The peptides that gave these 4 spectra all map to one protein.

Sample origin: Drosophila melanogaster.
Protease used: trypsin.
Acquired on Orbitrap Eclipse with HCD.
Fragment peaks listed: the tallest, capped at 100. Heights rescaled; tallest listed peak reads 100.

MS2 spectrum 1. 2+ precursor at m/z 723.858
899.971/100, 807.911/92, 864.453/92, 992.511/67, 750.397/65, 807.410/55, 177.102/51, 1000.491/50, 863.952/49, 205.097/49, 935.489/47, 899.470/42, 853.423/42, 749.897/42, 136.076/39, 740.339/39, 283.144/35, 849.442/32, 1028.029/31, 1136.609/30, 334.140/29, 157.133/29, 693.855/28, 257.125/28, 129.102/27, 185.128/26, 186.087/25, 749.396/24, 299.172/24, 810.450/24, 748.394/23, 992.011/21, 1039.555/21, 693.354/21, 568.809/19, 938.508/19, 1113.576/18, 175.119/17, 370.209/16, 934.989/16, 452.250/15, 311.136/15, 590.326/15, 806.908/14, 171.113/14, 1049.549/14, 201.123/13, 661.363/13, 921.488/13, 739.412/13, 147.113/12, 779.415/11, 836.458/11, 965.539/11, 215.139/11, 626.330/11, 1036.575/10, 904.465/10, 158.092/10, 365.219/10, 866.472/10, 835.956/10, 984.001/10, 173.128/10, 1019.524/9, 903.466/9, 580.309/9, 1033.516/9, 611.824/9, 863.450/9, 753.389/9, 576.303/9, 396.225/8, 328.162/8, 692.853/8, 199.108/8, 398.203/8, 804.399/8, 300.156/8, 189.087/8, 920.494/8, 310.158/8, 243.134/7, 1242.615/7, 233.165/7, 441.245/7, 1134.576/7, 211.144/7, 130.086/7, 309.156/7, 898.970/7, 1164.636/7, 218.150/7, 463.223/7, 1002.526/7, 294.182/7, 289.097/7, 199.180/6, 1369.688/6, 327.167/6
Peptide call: GFELFIC(+57.02)QSFAK [99%]
Annotation: 129.102: y1-H2O | 130.086: y1-NH3 | 147.113: y1 | 177.102: a2 | 201.123: y2-NH3 | 205.097: b2 | 218.150: y2 | 334.140: b3 | 365.219: y3 | 452.250: y4 | 580.309: y5 | 740.339: y6 | 853.423: y7 | 1000.491: y8 | 1113.576: y9 | 1242.615: y10
Likely also present: LANAAIDIYAMVVTQSRSSR [z=3] - 175.119: y1 | 185.128: b2 | 299.172: b3 | 370.209: b4 | 441.245: b5 | 920.494: y8

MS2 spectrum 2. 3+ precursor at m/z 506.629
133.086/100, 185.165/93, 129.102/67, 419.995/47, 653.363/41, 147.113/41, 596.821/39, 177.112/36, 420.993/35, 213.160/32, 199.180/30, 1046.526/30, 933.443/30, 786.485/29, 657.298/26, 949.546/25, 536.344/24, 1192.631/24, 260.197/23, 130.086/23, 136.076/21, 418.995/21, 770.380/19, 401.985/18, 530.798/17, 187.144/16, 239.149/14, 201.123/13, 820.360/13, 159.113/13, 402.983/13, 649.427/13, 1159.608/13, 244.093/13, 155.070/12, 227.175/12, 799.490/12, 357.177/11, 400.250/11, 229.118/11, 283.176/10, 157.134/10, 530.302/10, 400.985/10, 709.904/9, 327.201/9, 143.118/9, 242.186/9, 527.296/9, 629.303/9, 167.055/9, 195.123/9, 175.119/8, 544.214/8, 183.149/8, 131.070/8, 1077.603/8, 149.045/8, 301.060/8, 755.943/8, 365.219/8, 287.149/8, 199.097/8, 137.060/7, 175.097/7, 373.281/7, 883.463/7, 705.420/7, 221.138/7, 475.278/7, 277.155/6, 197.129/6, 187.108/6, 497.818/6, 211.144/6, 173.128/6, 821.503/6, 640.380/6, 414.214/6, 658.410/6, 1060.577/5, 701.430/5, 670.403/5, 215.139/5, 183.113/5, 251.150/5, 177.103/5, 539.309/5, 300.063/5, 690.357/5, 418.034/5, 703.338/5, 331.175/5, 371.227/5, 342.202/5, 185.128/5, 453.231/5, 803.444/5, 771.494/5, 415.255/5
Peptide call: VLIDQYHIYLLK [99%]
Annotation: 129.102: y1-H2O | 130.086: y1-NH3 | 136.076: immonium Y | 147.113: y1 | 185.165: a2 | 187.144: y3^2 | 213.160: b2 | 242.186: y2-H2O | 260.197: y2 | 342.202: LID internal | 357.177: IDQ internal | 373.281: y3 | 414.214: YHI internal | 475.278: y7^2 | 527.296: HIYL internal | 530.798: y8-NH3^2 | 536.344: y4 | 539.309: y8^2 | 544.214: DQYH internal | 596.821: y9^2 | 649.427: y5 | 653.363: y10^2 | 709.904: y11^2 | 786.485: y6 | 949.546: y7 | 1060.577: y8-NH3 | 1077.603: y8 | 1192.631: y9

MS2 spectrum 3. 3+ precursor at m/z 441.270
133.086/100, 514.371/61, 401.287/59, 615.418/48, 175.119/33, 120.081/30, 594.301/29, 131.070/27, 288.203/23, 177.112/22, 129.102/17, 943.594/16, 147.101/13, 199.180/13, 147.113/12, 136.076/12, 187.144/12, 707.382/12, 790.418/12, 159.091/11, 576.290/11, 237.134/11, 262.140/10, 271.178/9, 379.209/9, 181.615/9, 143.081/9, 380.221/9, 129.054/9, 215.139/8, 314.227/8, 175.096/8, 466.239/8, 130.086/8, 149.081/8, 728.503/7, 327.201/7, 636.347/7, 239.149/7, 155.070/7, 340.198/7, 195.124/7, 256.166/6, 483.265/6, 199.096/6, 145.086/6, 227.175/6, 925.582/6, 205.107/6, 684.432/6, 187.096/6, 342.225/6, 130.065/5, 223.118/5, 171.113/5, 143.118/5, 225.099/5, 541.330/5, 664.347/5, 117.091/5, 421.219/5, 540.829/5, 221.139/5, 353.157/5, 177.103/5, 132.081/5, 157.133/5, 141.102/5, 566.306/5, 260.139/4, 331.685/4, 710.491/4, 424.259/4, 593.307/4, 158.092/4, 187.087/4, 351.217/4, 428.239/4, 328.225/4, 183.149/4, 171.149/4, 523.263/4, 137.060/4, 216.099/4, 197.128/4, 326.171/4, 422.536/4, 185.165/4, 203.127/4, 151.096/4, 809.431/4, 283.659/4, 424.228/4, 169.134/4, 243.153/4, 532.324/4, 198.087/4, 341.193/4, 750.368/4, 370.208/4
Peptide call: AAVHSQLTLLIR [99%]
Annotation: 143.081: b2 | 158.092: y1-NH3 | 175.119: y1 | 271.178: y2-NH3 | 288.203: y2 | 328.225: LTL internal | 351.217: a4 | 353.157: HSQ internal | 379.209: b4 | 401.287: y3 | 466.239: b5 | 514.371: y4 | 540.829: y9^2 | 541.330: y9^2 isotope | 566.306: a6 | 576.290: b6-H2O | 594.301: b6 | 615.418: y5 | 707.382: b7 | 710.491: y6-H2O | 728.503: y6 | 790.418: b8-H2O | 925.582: y8-H2O | 943.594: y8

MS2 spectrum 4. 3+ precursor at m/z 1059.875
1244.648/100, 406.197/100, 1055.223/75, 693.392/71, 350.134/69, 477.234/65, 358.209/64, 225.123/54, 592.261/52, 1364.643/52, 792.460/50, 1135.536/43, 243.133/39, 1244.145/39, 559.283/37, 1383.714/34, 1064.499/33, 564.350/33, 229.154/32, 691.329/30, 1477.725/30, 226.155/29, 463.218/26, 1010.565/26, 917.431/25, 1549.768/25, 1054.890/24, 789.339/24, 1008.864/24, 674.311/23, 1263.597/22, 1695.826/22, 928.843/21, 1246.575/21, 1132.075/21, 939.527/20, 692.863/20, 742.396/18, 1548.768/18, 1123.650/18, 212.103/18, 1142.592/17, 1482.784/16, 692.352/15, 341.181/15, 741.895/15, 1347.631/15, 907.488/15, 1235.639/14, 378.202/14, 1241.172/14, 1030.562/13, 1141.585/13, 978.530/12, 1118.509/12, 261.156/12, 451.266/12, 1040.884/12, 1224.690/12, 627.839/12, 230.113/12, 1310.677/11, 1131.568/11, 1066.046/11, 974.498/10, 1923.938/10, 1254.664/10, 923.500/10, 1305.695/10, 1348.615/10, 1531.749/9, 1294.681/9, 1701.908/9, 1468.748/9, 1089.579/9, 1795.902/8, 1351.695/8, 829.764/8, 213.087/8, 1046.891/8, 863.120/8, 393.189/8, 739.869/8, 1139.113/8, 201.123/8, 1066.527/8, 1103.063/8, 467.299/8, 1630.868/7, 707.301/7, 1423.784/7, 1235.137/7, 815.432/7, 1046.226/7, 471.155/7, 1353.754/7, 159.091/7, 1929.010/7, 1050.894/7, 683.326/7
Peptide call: (+42.01)-SIYADVPKGPAIEVFALTQAFKDDSNPNK [99%]
Annotation: 212.103: NP internal | 225.123: b2-H2O | 226.155: PK internal | 230.113: TQ internal | 243.133: b2 | 261.156: y2 | 341.181: y3-NH3 | 350.134: YAD internal | 358.209: y3 | 378.202: a3 | 406.197: b3 | 451.266: PKGPA internal | 463.218: IYAD internal | 477.234: b4 | 559.283: y5 | 564.350: PKGPAI internal | 592.261: b5 | 627.839: b12^2 | 674.311: y6 | 691.329: b6 | 741.895: b14^2 | 742.396: b14^2 isotope | 789.339: y7 | 815.432: b15^2 | 907.488: b17^2 | 917.431: y8 | 1064.499: y9 | 1103.063: y20^2 | 1118.509: y10-NH3 | 1131.568: y21^2 | 1132.075: y21^2 isotope | 1135.536: y10 | 1141.585: b11 | 1142.592: b11 isotope | 1235.137: y23-H2O^2 | 1235.639: y23-NH3^2 | 1244.145: y23^2 | 1244.648: y23^2 isotope | 1246.575: y11-NH3 | 1254.664: b12 | 1263.597: y11 | 1364.643: y12 | 1383.714: b13 | 1477.725: y13 | 1482.784: b14 | 1531.749: y14-NH3 | 1548.768: y14 | 1549.768: y14 isotope | 1695.826: y15 | 1923.938: y17

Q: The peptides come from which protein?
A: Aspartate aminotransferase, cytoplasmic (Got1, Q8IHB4).

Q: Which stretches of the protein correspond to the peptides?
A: SIYADVPKGPAIEVFALTQAFKDDSNPNK (34-62), GFELFICQSFAK (272-283), AAVHSQLTLLIR (306-317), VLIDQYHIYLLK (397-408).

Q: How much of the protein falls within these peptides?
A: 65 of 448 residues covered (15%).